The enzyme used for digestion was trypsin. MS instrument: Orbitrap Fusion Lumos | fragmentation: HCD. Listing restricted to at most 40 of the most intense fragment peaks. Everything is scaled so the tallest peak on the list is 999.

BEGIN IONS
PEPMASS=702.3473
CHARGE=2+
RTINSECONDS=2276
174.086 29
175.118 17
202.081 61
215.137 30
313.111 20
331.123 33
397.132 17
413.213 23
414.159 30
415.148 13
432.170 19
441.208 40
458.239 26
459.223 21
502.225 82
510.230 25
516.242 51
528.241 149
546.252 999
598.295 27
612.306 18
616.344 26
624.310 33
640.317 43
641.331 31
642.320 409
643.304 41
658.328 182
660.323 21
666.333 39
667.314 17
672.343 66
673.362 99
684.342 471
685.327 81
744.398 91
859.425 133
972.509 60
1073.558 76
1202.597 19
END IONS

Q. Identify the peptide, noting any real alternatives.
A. NSETLDAGSASRPV (confidence 90%)

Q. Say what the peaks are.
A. 215.137 is y2 | 616.344 is y6 | 673.362 is y7 | 744.398 is y8 | 859.425 is y9 | 972.509 is y10 | 1073.558 is y11 | 1202.597 is y12 | 202.081 is b2 | 331.123 is b3 | 432.170 is b4 | 313.111 is b3-H2O | 414.159 is b4-H2O | 415.148 is b4-NH3 | 174.086 is a2